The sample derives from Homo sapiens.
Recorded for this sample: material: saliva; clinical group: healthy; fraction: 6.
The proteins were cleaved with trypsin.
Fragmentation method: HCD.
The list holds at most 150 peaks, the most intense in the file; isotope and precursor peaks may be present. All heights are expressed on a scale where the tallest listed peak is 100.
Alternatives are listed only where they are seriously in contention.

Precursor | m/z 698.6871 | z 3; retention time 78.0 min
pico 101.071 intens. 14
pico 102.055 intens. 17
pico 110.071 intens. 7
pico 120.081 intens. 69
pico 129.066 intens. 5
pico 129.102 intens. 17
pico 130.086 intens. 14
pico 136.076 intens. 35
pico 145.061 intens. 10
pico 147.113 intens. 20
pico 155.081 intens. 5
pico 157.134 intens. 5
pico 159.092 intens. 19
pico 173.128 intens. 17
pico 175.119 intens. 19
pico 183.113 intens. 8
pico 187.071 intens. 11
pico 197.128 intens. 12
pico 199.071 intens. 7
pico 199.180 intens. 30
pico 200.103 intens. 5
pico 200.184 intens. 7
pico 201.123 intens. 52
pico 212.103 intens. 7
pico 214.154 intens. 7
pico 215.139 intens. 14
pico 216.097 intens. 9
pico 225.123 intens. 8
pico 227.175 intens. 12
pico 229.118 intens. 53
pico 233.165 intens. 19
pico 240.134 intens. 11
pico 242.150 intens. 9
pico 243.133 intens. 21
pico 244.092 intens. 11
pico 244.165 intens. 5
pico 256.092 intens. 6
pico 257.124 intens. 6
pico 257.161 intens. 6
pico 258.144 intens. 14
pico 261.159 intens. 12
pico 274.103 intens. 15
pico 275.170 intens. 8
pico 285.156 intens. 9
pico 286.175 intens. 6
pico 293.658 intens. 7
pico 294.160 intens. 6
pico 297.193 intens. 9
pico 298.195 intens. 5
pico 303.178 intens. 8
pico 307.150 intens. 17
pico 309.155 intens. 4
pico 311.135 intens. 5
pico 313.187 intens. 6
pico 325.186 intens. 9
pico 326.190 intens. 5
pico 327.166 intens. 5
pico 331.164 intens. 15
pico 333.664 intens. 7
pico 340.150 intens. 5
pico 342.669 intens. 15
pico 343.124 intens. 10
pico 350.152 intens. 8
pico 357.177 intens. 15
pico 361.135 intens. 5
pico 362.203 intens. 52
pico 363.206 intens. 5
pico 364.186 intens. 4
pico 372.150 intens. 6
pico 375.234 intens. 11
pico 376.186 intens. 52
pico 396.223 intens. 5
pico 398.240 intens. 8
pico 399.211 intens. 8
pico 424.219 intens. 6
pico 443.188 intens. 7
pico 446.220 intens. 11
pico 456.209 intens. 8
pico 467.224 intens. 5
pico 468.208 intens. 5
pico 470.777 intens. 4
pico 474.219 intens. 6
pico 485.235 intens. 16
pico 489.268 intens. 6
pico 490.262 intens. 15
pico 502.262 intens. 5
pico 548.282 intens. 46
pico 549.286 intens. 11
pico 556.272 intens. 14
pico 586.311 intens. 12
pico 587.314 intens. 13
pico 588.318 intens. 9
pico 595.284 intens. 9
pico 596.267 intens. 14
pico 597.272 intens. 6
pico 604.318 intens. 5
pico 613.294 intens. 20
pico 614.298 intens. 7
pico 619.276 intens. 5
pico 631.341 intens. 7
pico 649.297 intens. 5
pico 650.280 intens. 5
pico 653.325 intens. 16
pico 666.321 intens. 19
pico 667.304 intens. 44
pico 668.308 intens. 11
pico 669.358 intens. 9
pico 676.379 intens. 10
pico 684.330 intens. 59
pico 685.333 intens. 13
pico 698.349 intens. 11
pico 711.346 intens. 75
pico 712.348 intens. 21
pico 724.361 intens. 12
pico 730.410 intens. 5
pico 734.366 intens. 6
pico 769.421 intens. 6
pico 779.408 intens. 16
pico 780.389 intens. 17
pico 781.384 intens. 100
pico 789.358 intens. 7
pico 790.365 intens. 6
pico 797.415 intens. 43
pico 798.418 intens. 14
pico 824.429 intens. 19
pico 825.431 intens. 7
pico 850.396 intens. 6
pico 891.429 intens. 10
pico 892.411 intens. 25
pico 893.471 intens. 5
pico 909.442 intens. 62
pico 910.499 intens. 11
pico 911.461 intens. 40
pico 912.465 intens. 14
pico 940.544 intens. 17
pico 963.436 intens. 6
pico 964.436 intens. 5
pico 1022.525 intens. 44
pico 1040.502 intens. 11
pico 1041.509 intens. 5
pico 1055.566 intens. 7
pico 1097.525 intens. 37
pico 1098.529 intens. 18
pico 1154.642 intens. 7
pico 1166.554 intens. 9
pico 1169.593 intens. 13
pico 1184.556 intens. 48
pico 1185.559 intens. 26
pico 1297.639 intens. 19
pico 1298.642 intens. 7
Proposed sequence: QLDQQAIISGESIYWSQK [99%]
Modifications: none | Elemental formula: C93H144N24O31 | Monoisotopic mass: 2093.0429 Da | Explained intensity: 57% | Source protein: Alpha-2-macroglobulin-like protein 1 (A2ML1, A8K2U0) | Position in protein: 1159-1176 | Taxon: Homo sapiens
Fragment ions: 101.071 is a1, 102.055 is immonium E, 129.102 is y1-H2O, 130.086 is y1-NH3, 136.076 is immonium Y, 145.061 is internal-SG, 147.113 is y1, 159.092 is immonium W, 173.128 is internal-IS-CO, 183.113 is internal-IS-H2O, 187.071 is internal-GE, 199.180 is internal-II-CO, 200.103 is internal-QA, 200.184 is internal-II-CO M+1, 201.123 is internal-IS, 214.154 is a2, 216.097 is internal-SQ, 225.123 is b2-NH3, 227.175 is internal-II, 229.118 is internal-LD, 242.150 is b2, 244.092 is internal-DQ, 256.092 is internal-SGE-H2O, 257.124 is internal-QQ, 257.161 is y2-H2O, 258.144 is y2-NH3, 274.103 is internal-SGE, 275.170 is y2, 313.187 is internal-QAI, 340.150 is b3-NH3, 350.152 is internal-YW, 357.177 is b3, 361.135 is internal-SGES, 362.203 is y3, 363.206 is y3 M+1, 364.186 is internal-SIY, 372.150 is internal-DQQ, 443.188 is internal-DQQA, 467.224 is b4-H2O, 468.208 is b4-NH3, 485.235 is b4, 548.282 is y4, 549.286 is y4 M+1, 595.284 is b5-H2O, 596.267 is b5-NH3, 597.272 is b5-NH3 M+1, 613.294 is b5, 614.298 is b5 M+1, 666.321 is b6-H2O, 667.304 is b6-NH3, 668.308 is b6-NH3 M+1, 684.330 is b6, 685.333 is b6 M+1, 711.346 is y5, 712.348 is y5 M+1, 769.421 is a7, 779.408 is b7-H2O, 780.389 is b7-NH3, 797.415 is b7, 798.418 is b7 M+1, 824.429 is y6, 825.431 is y6 M+1, 893.471 is b8-NH3, 910.499 is b8, 911.461 is y7, 912.465 is y7 M+1, 1040.502 is y8, 1041.509 is y8 M+1, 1097.525 is y9, 1098.529 is y9 M+1, 1184.556 is y10, 1185.559 is y10 M+1, 1297.639 is y11, 1298.642 is y11 M+1